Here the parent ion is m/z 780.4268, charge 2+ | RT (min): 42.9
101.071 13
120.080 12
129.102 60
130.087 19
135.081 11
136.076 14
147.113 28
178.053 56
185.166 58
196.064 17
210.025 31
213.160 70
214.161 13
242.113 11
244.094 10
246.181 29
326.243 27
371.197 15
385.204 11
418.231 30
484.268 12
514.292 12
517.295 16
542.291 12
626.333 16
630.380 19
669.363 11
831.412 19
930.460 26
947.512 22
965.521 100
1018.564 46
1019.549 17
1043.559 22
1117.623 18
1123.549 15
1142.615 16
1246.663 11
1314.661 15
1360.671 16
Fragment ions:
  129.102 y1-H2O
  130.087 y1-NH3
  147.113 y1
  246.181 y2
  385.204 int(LVGD)
  418.231 y4
  514.292 a5
  517.295 y5
  542.291 b5
  630.380 y6
  831.412 b8
  930.460 b9
  947.512 y9
  1018.564 y10
  1043.559 b10
  1117.623 y11
  1142.615 b11
  1246.663 y12
  1314.661 b13
Best match: KANEVASMVLVGDVK - high, 99%
Elemental formula: C67H118N18O22S | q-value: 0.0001 | Neutral mass: 1558.839 Da | Order not shown by the fragments: K1-N3, S7-M8, G12-D13

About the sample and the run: The digest was prepared with trypsin. Acquired on Q Exactive with HCD.